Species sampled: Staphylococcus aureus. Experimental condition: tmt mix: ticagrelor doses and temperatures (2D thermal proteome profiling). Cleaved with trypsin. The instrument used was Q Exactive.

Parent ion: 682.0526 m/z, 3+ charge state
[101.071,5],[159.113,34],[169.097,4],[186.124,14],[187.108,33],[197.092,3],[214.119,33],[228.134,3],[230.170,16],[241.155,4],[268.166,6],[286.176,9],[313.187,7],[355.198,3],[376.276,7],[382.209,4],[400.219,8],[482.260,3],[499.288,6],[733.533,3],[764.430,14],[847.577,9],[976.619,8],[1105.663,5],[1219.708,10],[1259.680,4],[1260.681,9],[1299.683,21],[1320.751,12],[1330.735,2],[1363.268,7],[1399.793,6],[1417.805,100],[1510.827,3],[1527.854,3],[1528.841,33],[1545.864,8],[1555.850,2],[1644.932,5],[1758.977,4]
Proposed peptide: SVVNVQPTNEENK[TMT6plex]K[TMT6plex] (almost certain, 99%)
Modified residues: a TMT 6/10/11-plex tag on K13 and a TMT 6/10/11-plex tag on K14
Chemical formula: C82[13C]8H152N22[15N]2O29
Theoretical neutral mass: 2043.1366 Da
Precursor mass error: -0.3 ppm
Intensity explained: 87%
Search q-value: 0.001
Taxon: Staphylococcus aureus
Observed mass: 2043.136 Da
Order not fixed by the main ion series: S1-V2
Matched peaks:
[101.071,5] "imm Q",[159.113,34] "a2",[169.097,4] "b2-H2O",[186.124,14] "int. VN-CO",[187.108,33] "b2",[197.092,3] "unassigned",[214.119,33] "int. VN",[228.134,3] "int. VQ",[230.170,16] "cleaved tag",[241.155,4] "unassigned",[268.166,6] "b3-H2O",[286.176,9] "b3",[313.187,7] "int. VVN",[355.198,3] "unassigned",[376.276,7] "y1",[382.209,4] "b4-H2O",[400.219,8] "b4",[482.260,3] "b5-NH3",[499.288,6] "b5",[733.533,3] "y2",[764.430,14] "y9-H2O(2+)",[847.577,9] "y3",[976.619,8] "y4",[1105.663,5] "y5",[1219.708,10] "y6",[1259.680,4] "unassigned",[1260.681,9] "unassigned",[1299.683,21] "unassigned",[1320.751,12] "y7",[1330.735,2] "unassigned",[1363.268,7] "unassigned",[1399.793,6] "y8-H2O",[1417.805,100] "y8",[1510.827,3] "unassigned",[1527.854,3] "y9-H2O",[1528.841,33] "y9-NH3",[1545.864,8] "y9",[1555.850,2] "unassigned",[1644.932,5] "y10",[1758.977,4] "y11"